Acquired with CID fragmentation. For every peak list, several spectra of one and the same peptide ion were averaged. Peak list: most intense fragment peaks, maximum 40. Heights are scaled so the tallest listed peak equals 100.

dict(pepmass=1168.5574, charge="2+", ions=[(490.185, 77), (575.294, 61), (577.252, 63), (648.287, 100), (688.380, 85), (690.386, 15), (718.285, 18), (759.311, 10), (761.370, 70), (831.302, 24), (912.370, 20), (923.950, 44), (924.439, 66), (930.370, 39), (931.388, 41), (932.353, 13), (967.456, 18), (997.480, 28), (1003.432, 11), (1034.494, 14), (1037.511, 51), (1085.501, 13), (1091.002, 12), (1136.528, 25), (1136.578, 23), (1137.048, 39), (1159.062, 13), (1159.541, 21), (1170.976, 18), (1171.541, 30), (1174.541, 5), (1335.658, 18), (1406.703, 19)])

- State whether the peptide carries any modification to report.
  Yes. The peptide carries the following: oxidation on M5.

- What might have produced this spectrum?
  1. GVDAM(+15.99)PEDVAQAVLYLASDEAR, near certain

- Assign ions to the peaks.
  577.252,y5
648.287,y6
761.370,y7
924.439,y8
1037.511,y9
1136.578,y10
1335.658,y12
1406.703,y13
923.950,y17^2+
997.480,y18^2+
490.185,b5
831.302,b8
930.370,b9
912.370,b9-H2O
1136.528,p-CH4SO^2+
1159.541,p-H2O^2+
931.388,b9 iso1
1137.048,p-CH4SO^2+ iso1

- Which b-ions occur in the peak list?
  b5, b8 and b9.

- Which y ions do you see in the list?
  y5, y6, y7, y8, y9, y10, y12, y13, y17 and y18.